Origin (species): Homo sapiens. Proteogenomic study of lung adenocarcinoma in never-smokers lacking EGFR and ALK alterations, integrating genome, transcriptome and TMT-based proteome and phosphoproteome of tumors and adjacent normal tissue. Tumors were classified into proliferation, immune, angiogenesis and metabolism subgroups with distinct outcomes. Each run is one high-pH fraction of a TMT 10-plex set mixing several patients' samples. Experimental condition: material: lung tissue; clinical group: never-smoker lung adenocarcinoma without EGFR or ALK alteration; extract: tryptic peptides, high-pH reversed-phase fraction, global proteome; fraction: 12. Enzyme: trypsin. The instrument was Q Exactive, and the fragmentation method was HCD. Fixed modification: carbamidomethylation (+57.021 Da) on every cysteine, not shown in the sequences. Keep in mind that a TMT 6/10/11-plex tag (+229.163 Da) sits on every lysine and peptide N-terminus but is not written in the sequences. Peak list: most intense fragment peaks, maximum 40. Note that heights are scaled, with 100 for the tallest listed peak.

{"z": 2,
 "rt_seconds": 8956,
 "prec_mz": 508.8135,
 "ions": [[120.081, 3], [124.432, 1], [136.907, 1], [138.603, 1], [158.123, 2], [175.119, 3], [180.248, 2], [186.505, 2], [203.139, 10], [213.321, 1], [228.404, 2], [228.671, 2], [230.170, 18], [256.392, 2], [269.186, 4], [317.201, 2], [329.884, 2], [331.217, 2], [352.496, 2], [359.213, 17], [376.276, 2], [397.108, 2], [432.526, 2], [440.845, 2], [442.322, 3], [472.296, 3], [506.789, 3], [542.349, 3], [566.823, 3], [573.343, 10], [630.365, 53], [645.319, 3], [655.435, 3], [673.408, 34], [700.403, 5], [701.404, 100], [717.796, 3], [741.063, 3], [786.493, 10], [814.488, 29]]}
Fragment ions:
- y2 +IA, 203.14
- b1 +E, 359.21
- b2 +L, 472.30
- b3 +T, 573.34
- b4 +G, 630.37
- b5 +A, 701.40
- b6 +L, 814.49
- a1, 331.22
- a5, 673.41
- a6, 786.49
- tag ion, 230.17
Hits: {"ELTGALIA": "high"}
Modified residues: only the fixed ones
Bond coverage: 6 of 7
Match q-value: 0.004
Protein match: Nuclear pore complex protein Nup155 (NUP155, O75694)
Protein positions: 832-839
Neutral mass: 1015.612 Da
Specificity: one end was not made by the enzyme
Stretches of unproven order: I7-A8